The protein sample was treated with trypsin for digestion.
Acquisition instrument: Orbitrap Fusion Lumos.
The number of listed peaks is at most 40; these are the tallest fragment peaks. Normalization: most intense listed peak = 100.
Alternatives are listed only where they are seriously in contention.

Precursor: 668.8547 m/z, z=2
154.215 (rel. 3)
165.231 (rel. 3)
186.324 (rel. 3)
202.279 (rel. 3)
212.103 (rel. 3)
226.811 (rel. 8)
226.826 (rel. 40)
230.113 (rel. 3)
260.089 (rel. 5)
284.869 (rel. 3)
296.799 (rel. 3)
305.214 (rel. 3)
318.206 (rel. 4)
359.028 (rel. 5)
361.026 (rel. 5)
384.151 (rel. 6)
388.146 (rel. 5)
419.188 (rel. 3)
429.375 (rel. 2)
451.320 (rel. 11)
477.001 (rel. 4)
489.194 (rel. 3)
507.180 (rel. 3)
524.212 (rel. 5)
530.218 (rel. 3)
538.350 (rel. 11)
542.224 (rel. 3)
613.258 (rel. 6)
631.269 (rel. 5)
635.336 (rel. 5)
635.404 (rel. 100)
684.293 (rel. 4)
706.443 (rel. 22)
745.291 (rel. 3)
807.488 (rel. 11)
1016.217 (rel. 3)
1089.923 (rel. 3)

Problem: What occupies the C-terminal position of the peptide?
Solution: Lysine, written K.

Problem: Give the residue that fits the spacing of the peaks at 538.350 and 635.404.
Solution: They sit 97.054 apart, and that matches proline (P) (residue mass 97.053).

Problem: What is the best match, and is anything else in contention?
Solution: AASGDQTAPSK(tmtpro)
Conf.: 99%

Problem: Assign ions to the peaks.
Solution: 635.40 = y3 | 706.44 = y4 | 538.35 = y2 | 451.32 = y1 | 807.49 = y5 | 384.15 = b5-H2O | 613.26 = b7-H2O | 260.09 = internal SGD | 388.15 = internal SGDQ | 631.27 = b7 | 684.29 = b8-H2O | 230.11 = b3 | 212.10 = b3-H2O | 530.22 = b6 | 305.21 = tag ion

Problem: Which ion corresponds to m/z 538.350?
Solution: m/z 538.350 is labelled y2, which refers to the last 2 residues (SK), charge 1+.

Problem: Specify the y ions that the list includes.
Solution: y1, y2, y3, y4 and y5.